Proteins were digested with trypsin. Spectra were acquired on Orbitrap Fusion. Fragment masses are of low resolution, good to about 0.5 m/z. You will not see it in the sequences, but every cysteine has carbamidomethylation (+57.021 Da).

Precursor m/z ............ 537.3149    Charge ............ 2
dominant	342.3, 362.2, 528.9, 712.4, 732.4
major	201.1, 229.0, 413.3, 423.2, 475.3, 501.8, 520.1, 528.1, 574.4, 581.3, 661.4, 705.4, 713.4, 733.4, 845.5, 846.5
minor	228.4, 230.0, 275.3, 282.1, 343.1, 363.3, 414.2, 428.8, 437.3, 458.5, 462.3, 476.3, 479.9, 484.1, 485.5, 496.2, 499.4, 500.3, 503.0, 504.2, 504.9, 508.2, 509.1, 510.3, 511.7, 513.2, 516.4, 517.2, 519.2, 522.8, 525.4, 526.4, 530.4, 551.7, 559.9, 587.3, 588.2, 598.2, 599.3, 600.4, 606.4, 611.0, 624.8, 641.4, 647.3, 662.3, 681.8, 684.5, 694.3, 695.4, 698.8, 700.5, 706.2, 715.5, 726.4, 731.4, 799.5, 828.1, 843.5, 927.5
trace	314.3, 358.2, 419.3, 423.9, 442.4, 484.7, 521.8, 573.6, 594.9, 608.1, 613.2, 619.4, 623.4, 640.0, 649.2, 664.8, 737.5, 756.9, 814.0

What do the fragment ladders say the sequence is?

Precursor m/z = 537.3149, charge = 2+, neutral mass = 1072.615 Da.

Here is the y series, read from the C-terminus and starting from water plus a proton (19.018):
y2 275.3: +256.3 = maybe K/Q + K/Q
y3 362.2: +86.9 = S
y4 475.3: +113.1 = L/I
y5 574.4: +99.1 = V
y6 661.4: +87.0 = S
y7 732.4: +71.0 = A
y8 845.5: +113.1 = L/I
Beyond the last y ion, up to the whole peptide (MH+): 228.1 = a gap that fits D + L/I, or E + V, or M + P, or N + N (order open)

With a proton (1.007) as the starting point, the b ladder from the N-terminus reads:
b2 229.0: +228.0 = a gap that fits D + L/I, or E + V, or M + P, or N + N (order open)
b3 342.3: +113.3 = L/I
b4 413.3: +71.0 = A
b5 500.3: +87.0 = S
b6 599.3: +99.0 = V
b7 712.4: +113.1 = L/I
b8 799.5: +87.1 = S
b9 927.5: +128.0 = K/Q
Taking water and the last b ion from MH+ leaves 128.1 = K/Q

These steps get as far as [228.0]LASVLS(K/Q)(K/Q), leaving the gaps open. Read L as L or I.

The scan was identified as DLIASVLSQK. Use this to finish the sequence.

228.0 Da is DL, whose residues add up to 228.111.
Calculated mass 1072.613 Da; observed 1072.615 Da.

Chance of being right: 99%
Marked peaks:
- 201.1: a2
- 229.0: b2
- 275.3: y2
- 314.3: a3
- 342.3: b3
- 362.2: y3
- 363.3: y3 iso1
- 413.3: b4
- 423.2: y8^2
- 475.3: y4
- 476.3: y4 iso1
- 500.3: b5
- 528.1: prec-18^2
- 574.4: y5
- 581.3: b6-18
- 599.3: b6
- 661.4: y6
- 662.3: y6 iso1
- 694.3: b7-18
- 712.4: b7
- 713.4: b7 iso1
- 732.4: y7
- 733.4: y7 iso1
- 799.5: b8
- 845.5: y8
- 846.5: y8 iso1
- 927.5: b9